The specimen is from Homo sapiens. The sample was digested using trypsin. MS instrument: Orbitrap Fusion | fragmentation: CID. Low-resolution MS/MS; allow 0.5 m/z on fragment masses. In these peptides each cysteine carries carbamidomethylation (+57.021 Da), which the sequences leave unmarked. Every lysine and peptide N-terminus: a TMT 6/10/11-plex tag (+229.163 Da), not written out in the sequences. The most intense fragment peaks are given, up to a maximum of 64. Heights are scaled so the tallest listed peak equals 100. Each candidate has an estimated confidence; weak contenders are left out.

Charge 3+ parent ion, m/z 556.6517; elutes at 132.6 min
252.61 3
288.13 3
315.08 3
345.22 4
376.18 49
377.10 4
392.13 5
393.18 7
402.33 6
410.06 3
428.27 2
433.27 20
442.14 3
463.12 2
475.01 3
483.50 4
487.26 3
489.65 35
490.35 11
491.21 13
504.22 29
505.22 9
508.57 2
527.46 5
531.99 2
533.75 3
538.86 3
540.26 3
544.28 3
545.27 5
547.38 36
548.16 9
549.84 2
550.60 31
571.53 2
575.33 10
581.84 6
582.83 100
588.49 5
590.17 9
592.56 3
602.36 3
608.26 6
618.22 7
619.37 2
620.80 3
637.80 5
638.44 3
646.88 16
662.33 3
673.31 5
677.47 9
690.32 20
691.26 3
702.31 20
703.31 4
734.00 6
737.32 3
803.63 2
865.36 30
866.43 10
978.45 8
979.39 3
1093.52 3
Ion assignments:
  376.18 y1
  504.22 y2
  252.61 y2++
  575.33 y3
  288.13 y3++
  690.32 y4
  402.33 y5++
  662.33 y9++
  345.22 b1
  442.14 b2
  702.31 b4
  865.36 b5
  433.27 b5++
  978.45 b6
  489.65 b6++
  1093.52 b7
  547.38 b7++
  582.83 b8++
  646.88 b9++
  487.26 y2-NH3
  673.31 y4-NH3
  550.60 parent-H2O+++
  377.10 y1 13C
  505.22 y2 13C
  691.26 y4 13C
  703.31 b4 13C
  866.43 b5 13C
  979.39 b6 13C
ID: DPLFYLDAQK
Confidence: very high
PTMs: only the fixed ones; Calculated mass: 1666.9336 Da; Explained intensity: 74%; Cleavages seen: 8 of 9; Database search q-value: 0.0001; From protein: Long-chain fatty acid transport protein 4 (SLC27A4, Q6P1M0); Protein positions: 613-622; Organism: Homo sapiens; Neutral mass: 1666.933 Da; Residues whose order the peaks leave open: L3-F4